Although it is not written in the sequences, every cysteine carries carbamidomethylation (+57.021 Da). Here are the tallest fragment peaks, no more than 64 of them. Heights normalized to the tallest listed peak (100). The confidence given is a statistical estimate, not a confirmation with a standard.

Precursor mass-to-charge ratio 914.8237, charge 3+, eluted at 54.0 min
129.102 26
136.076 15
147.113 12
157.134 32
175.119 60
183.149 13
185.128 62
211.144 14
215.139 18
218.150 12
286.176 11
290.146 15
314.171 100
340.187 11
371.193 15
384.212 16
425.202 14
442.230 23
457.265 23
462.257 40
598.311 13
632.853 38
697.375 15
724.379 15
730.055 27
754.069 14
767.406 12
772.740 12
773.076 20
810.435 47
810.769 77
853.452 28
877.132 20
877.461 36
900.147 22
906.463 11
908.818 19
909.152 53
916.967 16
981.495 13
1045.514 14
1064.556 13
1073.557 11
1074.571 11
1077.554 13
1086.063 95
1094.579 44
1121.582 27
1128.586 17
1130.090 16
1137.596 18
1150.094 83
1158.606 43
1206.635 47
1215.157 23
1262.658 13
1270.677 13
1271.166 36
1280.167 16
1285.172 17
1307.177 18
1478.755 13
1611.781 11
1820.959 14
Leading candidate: LAEIGAPIQGNREELVERLQSYTR
Certainty: 90%
Modifications: none
Formula: C118H196N36O39
Calculated monoisotopic mass: 2741.4460 Da
Precursor error: +1.2 ppm
Cleavages seen: 11 of 23
Protein: Splicing factor 3B subunit 2 (SF3B2, Q13435)
Protein positions: 36-59
Organism: Homo sapiens
Assigned peaks: 314.171 [b3], 1086.063 [y18-NH3²⁺], 1150.094 [y20-NH3²⁺], 810.769 [y21³⁺+i], 185.128 [b2], 175.119 [y1], 909.152 [p-NH3³⁺], 810.435 [y21³⁺], 1206.635 [y21-NH3²⁺], 1094.579 [y18²⁺], 1158.606 [y20²⁺], 462.257 [y7²⁺], 632.853 [y10²⁺], 1271.166 [y22-NH3²⁺], 877.461 [y23³⁺+i], 157.134 [a2], 853.452 [y22³⁺], 1121.582 [y19-NH3²⁺], 1215.157 [y21²⁺], 877.132 [y23³⁺], 908.818 [p-H2O³⁺], 916.967 [y15-NH3²⁺], 1130.090 [y19²⁺], 697.375 [y11²⁺], 136.076 [Y immonium], 371.193 [internal AEIG], 211.144 [internal PI], 1478.755 [b14], 1270.677 [y22-H2O²⁺], 183.149 [internal PI-CO], 767.406 [y6], 286.176 [a3]

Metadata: Sample origin: Homo sapiens. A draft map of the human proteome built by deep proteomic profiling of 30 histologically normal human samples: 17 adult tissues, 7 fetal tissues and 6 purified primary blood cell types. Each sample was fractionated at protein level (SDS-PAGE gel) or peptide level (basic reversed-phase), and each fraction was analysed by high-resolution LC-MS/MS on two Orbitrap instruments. Conditions of this sample: clinical group: histologically normal; time: adult; material: natural killer cells; extract: basic reversed-phase peptide fractionation; method: basic reversed-phase fractionation, LTQ Orbitrap Elite; fraction: 20. Proteolytic enzyme: trypsin. How were the ions fragmented? By HCD.